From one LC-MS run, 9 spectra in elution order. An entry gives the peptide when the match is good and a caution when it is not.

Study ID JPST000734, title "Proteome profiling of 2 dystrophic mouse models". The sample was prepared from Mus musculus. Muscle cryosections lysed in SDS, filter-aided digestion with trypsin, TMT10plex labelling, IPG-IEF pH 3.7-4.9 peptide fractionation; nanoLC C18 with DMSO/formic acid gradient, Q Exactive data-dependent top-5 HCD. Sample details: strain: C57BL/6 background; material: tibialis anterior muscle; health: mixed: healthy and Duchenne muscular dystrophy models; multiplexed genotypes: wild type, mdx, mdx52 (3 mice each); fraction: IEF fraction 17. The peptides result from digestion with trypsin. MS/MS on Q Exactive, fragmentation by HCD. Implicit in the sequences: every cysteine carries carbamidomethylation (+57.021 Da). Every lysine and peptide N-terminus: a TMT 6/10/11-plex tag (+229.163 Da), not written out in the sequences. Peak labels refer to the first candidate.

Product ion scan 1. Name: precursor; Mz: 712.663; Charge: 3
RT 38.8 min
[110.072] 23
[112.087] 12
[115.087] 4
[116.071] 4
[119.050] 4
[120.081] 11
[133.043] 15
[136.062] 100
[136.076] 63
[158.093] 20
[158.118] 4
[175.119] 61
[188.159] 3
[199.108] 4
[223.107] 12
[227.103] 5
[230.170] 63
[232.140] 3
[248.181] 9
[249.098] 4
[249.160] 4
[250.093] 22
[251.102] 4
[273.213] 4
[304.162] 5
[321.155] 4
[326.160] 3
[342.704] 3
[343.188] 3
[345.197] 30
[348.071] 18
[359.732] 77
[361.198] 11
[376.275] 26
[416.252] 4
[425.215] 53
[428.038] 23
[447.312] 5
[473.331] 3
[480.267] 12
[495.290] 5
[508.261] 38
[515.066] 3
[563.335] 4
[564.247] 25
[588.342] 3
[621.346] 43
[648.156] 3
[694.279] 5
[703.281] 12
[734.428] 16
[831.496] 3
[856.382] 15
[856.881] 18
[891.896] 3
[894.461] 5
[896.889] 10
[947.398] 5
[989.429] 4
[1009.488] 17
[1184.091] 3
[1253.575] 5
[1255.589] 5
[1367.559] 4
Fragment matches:
Imm-R-NH3: 112.087
Imm-C(cam): 133.043
Imm-Y: 136.076
y1-NH3: 158.093
y1: 175.119
int SY-CO: 223.107
tag ion: 230.170
int SY: 251.102
y2-NH3: 321.155
b1: 345.197
y3: 425.215
a2: 480.267
b2: 508.261
y9^2: 564.247
b3: 621.346
y6: 694.279
b4: 734.428
b12^2: 856.382
b12^2 13C: 856.881
b5: 894.461
y8-NH3: 947.398
b6: 1009.488
Best candidate: DYLLCDYNRD[Dehydrated]GDSYR
Chance of being right: 45%
Not ruled out: DYLLCDYNRDGD[Dehydrated]SYR (prob. 45%)
Positional isomers that this scan does not fully resolve.
Observed mass: 2134.967 Da

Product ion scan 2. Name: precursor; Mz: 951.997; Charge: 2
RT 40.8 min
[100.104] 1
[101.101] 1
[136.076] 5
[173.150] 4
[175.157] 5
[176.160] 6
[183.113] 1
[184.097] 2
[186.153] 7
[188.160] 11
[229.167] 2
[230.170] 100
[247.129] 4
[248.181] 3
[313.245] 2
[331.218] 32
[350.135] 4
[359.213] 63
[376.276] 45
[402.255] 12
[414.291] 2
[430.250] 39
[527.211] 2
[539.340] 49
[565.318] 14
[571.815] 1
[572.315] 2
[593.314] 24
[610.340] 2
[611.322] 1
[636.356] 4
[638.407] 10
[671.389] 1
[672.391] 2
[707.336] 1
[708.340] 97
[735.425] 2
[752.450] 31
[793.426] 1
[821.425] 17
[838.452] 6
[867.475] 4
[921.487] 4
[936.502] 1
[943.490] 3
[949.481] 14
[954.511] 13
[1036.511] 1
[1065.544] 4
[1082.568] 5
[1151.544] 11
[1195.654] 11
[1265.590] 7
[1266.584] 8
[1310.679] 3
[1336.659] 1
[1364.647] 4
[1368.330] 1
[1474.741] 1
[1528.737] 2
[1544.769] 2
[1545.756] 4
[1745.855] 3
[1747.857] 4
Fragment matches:
Imm-Y: 136.076
tag ion: 230.170
a1: 331.218
int AYD: 350.135
b1: 359.213
y1: 376.276
a2: 402.255
b2: 430.250
y2: 539.340
a3: 565.318
b3: 593.314
y3: 638.407
b4: 708.340
y4-NH3: 735.425
y4: 752.450
a5: 793.426
b5: 821.425
y5: 867.475
a6: 921.487
y6-H2O: 936.502
parent-NH3^2: 943.490
b6: 949.481
y6: 954.511
b7: 1036.511
y7-NH3: 1065.544
y7: 1082.568
b8: 1151.544
y8: 1195.654
b9: 1265.590
b9 13C: 1266.584
y9: 1310.679
a10: 1336.659
b10: 1364.647
y11: 1544.769
Best candidate: Q[Deamidated]AYDLQSDNVYK
Chance of being right: 99%
Not ruled out: n/a
Modified residues: deamidation on Q1
Intensity explained: 88%
Bonds covered: 11 of 11
Protein match: Nebulin (Neb, A0A571BF58)
Taxon: Mus musculus
Observed mass: 1901.979 Da

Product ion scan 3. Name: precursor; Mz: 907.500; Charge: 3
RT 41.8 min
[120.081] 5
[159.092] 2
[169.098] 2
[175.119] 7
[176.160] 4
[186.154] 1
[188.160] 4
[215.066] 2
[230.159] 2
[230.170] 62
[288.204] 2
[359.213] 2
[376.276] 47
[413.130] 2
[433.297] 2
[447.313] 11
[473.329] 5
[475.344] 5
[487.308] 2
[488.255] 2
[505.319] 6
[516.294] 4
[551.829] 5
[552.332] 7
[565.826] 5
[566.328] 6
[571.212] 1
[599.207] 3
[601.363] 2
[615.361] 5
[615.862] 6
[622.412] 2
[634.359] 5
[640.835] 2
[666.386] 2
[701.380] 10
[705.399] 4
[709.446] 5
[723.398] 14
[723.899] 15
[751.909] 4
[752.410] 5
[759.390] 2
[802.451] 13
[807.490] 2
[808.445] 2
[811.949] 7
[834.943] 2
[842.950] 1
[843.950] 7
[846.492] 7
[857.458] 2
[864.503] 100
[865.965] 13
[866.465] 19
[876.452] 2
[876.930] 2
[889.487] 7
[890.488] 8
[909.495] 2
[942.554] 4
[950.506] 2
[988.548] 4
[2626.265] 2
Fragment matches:
tag ion: 230.170
b1: 359.213
y1: 376.276
y2-H2O: 487.308
b2: 488.255
y2: 505.319
b5^2: 516.294
b6^2: 565.826
b6^2 13C: 566.328
b7^2: 615.361
b7^2 13C: 615.862
y3: 634.359
y4: 705.399
b9^2: 723.398
b9^2 13C: 723.899
b10^2: 751.909
b10^2 13C: 752.410
y5: 802.451
b11^2: 808.445
b12-NH3^2: 857.458
b12^2: 865.965
b12^2 13C: 866.465
y6: 889.487
y6 13C: 890.488
b14-NH3^2: 950.506
y7: 988.548
Best candidate: EEEKGVVTN[Deamidated]GLDVSPAEEK selected as M+2
Chance of being right: 90%
Not ruled out: n/a
Modified residues: deamidation on N9
Intensity explained: 53%
Bonds covered: 15 of 18
Protein match: Neurofilament medium polypeptide (Nefm, P08553)
Taxon: Mus musculus
Observed mass: 2719.478 Da (M+2 peak)

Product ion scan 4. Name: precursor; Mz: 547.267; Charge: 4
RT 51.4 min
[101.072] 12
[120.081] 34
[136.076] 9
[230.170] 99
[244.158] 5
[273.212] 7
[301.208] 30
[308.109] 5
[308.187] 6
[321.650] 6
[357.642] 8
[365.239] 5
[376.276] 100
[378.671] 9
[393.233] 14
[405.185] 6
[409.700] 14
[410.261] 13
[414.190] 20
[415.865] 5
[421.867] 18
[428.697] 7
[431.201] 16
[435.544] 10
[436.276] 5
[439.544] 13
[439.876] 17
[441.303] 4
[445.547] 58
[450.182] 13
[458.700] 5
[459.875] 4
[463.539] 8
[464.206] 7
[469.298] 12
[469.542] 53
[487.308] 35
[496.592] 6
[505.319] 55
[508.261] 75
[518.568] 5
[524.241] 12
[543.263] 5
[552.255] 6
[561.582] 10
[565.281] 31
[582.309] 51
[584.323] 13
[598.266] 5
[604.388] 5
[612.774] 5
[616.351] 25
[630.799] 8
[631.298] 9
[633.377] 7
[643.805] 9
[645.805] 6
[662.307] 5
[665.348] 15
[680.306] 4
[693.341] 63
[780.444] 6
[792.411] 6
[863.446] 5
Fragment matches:
Imm-Q: 101.072
Imm-F: 120.081
Imm-Y: 136.076
tag ion: 230.170
y2-H2O^2: 244.158
y3-H2O^2: 308.187
a1: 365.239
y1: 376.276
b1: 393.233
y5-NH3^2: 458.700
y2-H2O: 487.308
y2: 505.319
b2: 508.261
b3: 565.281
y8^2: 612.774
y3-NH3: 616.351
y3: 633.377
y9^2: 662.307
a4: 665.348
b4: 693.341
y4: 780.444
b5: 792.411
b6: 863.446
Best candidate: YDGQVAVFGSDFQEK and a calcium ion in place of two protons (+37.947 Da), position not fixed by the fragments
Chance of being right: 90%
Not ruled out: n/a
Protein match: Ubiquitin-like modifier-activating enzyme 1 (Uba1, Q02053)
Taxon: Mus musculus
Observed mass: 2185.039 Da

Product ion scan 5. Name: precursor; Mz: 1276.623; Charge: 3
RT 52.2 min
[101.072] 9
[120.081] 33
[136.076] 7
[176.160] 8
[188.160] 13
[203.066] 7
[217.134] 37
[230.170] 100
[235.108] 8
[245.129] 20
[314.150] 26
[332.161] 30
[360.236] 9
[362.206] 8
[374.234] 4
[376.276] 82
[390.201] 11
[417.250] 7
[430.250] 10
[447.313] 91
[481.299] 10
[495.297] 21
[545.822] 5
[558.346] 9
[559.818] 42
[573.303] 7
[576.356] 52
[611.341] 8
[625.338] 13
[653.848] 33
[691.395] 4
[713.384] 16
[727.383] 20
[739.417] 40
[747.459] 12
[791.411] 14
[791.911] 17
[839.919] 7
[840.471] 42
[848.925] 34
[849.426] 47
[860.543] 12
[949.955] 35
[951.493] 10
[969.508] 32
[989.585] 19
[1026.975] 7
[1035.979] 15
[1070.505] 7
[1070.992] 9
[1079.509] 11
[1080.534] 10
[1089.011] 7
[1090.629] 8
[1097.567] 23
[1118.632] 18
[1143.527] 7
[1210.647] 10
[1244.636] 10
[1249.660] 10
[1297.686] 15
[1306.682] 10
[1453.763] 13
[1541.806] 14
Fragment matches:
Imm-Q: 101.072
Imm-F: 120.081
Imm-Y: 136.076
int DS: 203.066
int PF-CO: 217.134
tag ion: 230.170
int FS: 235.108
int PF: 245.129
int PFS-H2O: 314.150
int PFS: 332.161
a1: 362.206
b2^2: 374.234
y1: 376.276
b1: 390.201
y2: 447.313
b4^2: 495.297
y3-H2O: 558.346
b5^2: 559.818
int PFSLQ: 573.303
y3: 576.356
b6^2: 625.338
b7^2: 653.848
b8^2: 727.383
y4: 739.417
b2: 747.459
b9^2: 791.411
b9^2 13C: 791.911
b10-H2O^2: 839.919
y5: 840.471
b10^2: 848.925
b10^2 13C: 849.426
b3: 860.543
b12^2: 949.955
y6-H2O: 951.493
y6: 969.508
b4: 989.585
b14-H2O^2: 1026.975
b14^2: 1035.979
y7-NH3: 1080.534
a5: 1090.629
y7: 1097.567
b5: 1118.632
b16^2: 1143.527
y8: 1210.647
b6: 1249.660
y9: 1297.686
b7: 1306.682
b8: 1453.763
y11: 1541.806
Best candidate: CKLEEMGFQDSDGDSQPFSLQETYEAK selected as M+1
Chance of being right: 99%
Not ruled out: n/a
Modified residues: only the fixed ones
Intensity explained: 90%
Bonds covered: 22 of 26
Protein match: Septin-8 (Septin8, Q8CHH9)
Taxon: Mus musculus
Observed mass: 3826.847 Da (M+1 peak)

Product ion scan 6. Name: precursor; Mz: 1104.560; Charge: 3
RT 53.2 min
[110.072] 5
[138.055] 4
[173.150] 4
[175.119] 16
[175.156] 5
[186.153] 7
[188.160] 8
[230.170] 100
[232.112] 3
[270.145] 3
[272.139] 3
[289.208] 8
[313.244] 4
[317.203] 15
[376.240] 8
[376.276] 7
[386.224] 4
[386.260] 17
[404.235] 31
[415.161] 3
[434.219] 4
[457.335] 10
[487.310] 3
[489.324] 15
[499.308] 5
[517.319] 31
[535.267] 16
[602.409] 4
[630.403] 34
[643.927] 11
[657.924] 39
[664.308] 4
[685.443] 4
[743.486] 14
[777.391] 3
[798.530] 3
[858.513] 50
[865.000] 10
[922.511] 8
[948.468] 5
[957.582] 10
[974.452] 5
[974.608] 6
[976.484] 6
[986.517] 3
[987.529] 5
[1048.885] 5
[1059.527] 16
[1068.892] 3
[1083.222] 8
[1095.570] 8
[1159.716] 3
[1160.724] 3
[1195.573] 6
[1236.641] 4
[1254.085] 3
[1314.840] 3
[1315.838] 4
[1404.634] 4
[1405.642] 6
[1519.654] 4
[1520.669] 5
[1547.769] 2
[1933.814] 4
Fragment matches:
tag ion: 230.170
a1: 289.208
b1: 317.203
a2: 376.240
b2-H2O: 386.224
b2: 404.235
int VK: 457.335
a3: 489.324
b3-H2O: 499.308
b3: 517.319
a4: 602.409
b4: 630.403
b8^2: 657.924
int LDVK: 685.443
b5: 743.486
b6: 858.513
b7: 957.582
b8: 1314.840
b8 13C: 1315.838
Best candidate: SSILLDVKPWDDETDMTKLEEC
Chance of being right: 75%
Not ruled out: other (prob. 25%)
Observed mass: 3310.658 Da

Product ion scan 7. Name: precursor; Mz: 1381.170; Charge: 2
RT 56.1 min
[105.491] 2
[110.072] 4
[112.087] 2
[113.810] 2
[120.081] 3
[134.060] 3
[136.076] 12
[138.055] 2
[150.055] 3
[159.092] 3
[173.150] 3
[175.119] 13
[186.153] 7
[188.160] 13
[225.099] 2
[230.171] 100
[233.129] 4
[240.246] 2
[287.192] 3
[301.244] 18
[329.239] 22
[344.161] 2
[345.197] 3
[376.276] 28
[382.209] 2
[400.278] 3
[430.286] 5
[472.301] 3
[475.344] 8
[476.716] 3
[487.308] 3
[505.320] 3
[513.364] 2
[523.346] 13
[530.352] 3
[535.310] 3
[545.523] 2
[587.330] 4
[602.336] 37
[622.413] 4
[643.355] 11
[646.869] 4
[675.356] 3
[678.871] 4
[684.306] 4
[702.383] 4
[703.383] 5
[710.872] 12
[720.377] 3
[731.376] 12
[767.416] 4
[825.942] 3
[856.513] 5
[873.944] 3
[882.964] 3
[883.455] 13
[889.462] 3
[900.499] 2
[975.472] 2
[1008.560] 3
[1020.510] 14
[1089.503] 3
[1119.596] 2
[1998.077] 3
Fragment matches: no ion series assigned
Best candidate: no confident match
Observed mass: 2760.325 Da

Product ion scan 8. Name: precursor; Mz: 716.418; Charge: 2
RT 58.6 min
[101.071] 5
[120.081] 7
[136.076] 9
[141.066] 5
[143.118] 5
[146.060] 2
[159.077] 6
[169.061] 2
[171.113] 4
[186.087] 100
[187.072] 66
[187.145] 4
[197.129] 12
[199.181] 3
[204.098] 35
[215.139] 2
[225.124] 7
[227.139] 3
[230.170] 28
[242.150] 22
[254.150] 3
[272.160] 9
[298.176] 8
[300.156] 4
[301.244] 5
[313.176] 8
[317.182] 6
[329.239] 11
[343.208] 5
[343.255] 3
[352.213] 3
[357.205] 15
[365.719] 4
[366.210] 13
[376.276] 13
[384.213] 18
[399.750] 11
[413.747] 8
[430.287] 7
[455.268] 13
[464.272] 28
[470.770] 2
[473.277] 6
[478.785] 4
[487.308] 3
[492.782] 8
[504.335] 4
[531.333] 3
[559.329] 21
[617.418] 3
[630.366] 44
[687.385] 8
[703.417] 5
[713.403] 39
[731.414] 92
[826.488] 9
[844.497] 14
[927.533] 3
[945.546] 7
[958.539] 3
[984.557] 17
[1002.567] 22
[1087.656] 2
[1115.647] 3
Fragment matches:
Imm-Q: 101.071
int TG-H2O: 141.066
int GL-CO: 143.118
int TG: 159.077
int GL: 171.113
y2-H2O: 186.087
y2-NH3: 187.072
int TI-CO: 187.145
int TI-H2O: 197.129
y2: 204.098
int TI: 215.139
tag ion: 230.170
int IQ: 242.150
int ITG-H2O: 254.150
int ITG: 272.160
y3-NH3: 300.156
a1: 301.244
y3: 317.182
b1: 329.239
b2: 430.287
a3: 531.333
b3: 559.329
b4: 630.366
a5: 703.417
b5-H2O: 713.403
b5: 731.414
b6-H2O: 826.488
b6: 844.497
b7-H2O: 927.533
b7: 945.546
b8-H2O: 984.557
b8: 1002.567
a9: 1087.656
b9: 1115.647
Best candidate: VTEATITGLIQG
Chance of being right: 99%
Not ruled out: n/a
Modified residues: only the fixed ones
Intensity explained: 74%
Bonds covered: 10 of 11
Protein match: Titin (Ttn, A2ASS6)
Taxon: Mus musculus
Observed mass: 1430.821 Da

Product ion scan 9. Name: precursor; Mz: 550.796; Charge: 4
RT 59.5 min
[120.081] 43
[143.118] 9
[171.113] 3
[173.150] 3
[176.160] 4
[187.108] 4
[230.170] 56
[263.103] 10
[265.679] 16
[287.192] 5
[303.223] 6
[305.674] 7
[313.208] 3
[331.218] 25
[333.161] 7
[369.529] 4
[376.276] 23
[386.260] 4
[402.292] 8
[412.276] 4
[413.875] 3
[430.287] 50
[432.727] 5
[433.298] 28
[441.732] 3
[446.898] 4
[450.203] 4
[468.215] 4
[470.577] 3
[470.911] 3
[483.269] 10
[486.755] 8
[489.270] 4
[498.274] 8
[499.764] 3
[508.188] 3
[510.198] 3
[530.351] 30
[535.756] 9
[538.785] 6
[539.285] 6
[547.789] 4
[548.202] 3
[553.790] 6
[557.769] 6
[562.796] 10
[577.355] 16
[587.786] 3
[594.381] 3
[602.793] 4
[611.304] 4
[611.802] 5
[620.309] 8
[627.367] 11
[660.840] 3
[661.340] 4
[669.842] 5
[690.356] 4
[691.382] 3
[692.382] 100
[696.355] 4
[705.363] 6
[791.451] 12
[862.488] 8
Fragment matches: no ion series assigned
Best candidate: no peptide assigned
Observed mass: 2199.155 Da